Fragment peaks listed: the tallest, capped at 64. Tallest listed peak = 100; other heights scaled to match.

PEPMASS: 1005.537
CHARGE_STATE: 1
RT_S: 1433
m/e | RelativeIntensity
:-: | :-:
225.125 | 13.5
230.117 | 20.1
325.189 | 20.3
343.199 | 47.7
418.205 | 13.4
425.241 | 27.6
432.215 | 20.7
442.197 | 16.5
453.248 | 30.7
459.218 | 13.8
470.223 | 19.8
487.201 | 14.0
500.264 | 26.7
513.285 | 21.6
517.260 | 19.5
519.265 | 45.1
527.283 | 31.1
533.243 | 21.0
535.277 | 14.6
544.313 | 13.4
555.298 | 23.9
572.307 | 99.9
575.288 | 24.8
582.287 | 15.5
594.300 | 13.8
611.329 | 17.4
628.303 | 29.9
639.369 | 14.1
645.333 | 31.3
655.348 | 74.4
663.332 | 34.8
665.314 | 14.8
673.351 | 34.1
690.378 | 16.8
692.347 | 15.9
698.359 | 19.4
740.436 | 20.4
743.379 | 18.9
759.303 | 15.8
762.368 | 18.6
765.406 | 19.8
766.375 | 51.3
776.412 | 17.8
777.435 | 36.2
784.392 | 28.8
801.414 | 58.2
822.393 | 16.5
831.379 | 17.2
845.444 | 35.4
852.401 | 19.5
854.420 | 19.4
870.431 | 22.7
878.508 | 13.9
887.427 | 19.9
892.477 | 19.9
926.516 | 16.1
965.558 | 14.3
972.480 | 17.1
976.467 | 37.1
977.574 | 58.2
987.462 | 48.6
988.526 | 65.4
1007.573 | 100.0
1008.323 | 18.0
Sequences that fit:
  TQLQTTQSV (0.99)
Molecular formula: C41H72N12O17
Monoisotopic mass: 1004.5138 Da
Intensity explained: 32%
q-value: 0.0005
From protein: Ubiquitin-associated protein 2-like (UBAP2L, Q14157)
Residues: 627-635
Species: Homo sapiens
Observed mass: 1004.530 Da
Order not fixed by the main ion series: T1-Q2, S8-V9
Fragment ions:
230.12,b2
343.20,b3
453.25,b4-H2O
459.22,int(QTTQ)
517.26,y5-H2O
535.28,y5
544.31,a5
572.31,b5
645.33,y6-H2O
655.35,b6-H2O
663.33,y6
673.35,b6
776.41,y7
784.39,b7-NH3
801.41,b7
870.43,b8-H2O

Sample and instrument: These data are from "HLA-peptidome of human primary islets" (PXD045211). The sample was taken from Homo sapiens. Sample details: material: pancreatic islets; clinical group: non-diabetic donor; treatment: none (untreated); extract: HLA class I-bound peptides (W6/32 immunoprecipitation). Undigested sample; no protease applied. The data come from timsTOF SCP.